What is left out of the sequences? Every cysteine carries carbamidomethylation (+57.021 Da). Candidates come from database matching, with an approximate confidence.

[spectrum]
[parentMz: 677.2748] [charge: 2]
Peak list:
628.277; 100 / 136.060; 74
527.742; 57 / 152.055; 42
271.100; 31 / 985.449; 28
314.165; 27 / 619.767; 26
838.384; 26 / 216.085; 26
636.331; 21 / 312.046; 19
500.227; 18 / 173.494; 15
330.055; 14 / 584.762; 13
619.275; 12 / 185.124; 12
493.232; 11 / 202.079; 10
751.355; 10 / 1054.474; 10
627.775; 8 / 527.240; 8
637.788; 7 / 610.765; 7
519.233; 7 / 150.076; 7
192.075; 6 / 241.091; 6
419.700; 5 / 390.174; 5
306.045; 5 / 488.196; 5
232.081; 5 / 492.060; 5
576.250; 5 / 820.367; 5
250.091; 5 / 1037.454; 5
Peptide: SNS(ph)FSDK(+8)GEER(+10)
Assignment confidence: 0.99
Chemical formula: C38[13C]12H79N10[15N]6O25P
Precursor error: -1.0 ppm
Matched intensity: 54%
Source protein: Cytoplasmic dynein 2 intermediate chain 1 (DYNC2I1, Q8WVS4)
Location: 245-255
Neutral mass: 1352.535 Da
Order not shown by the fragments: S1-N2, G8-E9
Peak assignments: 185.124: y1, 202.079: b2, 271.100: b3-H3PO4, 314.165: y2, 419.700: y7++, 493.232: y8++, 500.227: y4, 527.742: y9-H3PO4++, 584.762: y10-H3PO4++, 628.277: prec-H3PO4++, 636.331: y5, 751.355: y6, 820.367: y7-H2O, 838.384: y7, 985.449: y8, 1054.474: y9-H3PO4

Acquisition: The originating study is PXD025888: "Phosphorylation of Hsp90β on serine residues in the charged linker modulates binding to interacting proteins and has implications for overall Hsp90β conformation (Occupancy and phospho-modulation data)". organism=Homo sapiens. Source instrument: Orbitrap Fusion.